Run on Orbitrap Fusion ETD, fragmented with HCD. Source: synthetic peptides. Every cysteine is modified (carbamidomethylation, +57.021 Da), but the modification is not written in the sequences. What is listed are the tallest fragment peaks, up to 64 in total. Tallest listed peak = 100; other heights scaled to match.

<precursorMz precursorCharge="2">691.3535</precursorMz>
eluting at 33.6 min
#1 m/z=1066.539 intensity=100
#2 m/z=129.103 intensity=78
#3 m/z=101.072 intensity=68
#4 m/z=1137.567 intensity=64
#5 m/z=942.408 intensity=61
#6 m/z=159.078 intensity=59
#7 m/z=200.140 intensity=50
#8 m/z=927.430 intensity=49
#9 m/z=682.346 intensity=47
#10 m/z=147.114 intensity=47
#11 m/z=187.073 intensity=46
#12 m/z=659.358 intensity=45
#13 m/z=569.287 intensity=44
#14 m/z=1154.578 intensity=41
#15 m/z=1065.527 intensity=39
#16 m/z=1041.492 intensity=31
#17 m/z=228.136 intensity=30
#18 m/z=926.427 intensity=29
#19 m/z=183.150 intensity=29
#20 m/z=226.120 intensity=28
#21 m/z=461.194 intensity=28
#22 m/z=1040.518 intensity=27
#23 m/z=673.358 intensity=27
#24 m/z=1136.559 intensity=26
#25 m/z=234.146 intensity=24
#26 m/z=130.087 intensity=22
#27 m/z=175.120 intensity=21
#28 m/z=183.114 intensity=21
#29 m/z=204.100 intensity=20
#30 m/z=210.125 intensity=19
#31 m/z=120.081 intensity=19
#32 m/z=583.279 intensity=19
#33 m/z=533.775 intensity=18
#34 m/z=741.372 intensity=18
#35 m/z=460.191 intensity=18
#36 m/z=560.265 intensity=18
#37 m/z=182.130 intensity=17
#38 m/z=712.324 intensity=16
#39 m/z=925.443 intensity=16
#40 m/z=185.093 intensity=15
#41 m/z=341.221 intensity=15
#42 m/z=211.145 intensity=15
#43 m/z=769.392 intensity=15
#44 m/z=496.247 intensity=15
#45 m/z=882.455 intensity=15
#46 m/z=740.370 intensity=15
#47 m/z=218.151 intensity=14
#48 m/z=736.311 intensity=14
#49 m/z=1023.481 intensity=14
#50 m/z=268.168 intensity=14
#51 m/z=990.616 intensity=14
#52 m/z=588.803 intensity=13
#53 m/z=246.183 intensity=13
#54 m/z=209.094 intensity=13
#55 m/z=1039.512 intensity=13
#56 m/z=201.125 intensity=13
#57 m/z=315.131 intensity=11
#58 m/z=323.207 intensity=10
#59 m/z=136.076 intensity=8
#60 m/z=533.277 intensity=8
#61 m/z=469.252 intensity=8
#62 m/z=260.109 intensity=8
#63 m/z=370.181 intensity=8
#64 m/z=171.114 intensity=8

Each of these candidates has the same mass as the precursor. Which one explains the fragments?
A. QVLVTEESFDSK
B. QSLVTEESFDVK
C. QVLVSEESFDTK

The answer is A.

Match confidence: 0.99
Fragment annotation:
y1 147.114
y2 234.146
y4 496.247
y5 583.279
y6 712.324
y8 942.408
y9 1041.492
y10 1154.578
b2 228.136
b3 341.221
y1-H2O 129.103
y1-NH3 130.087
y9-H2O 1023.481
y10-H2O 1136.559
y10-NH3 1137.567
y10-NH3++ 569.287
b2-H2O 210.125
b3-H2O 323.207
a1 101.072
a2 200.140
precursor-H2O++ 682.346
int. VT-H2O 183.114
int. VT 201.125
Imm-F 120.081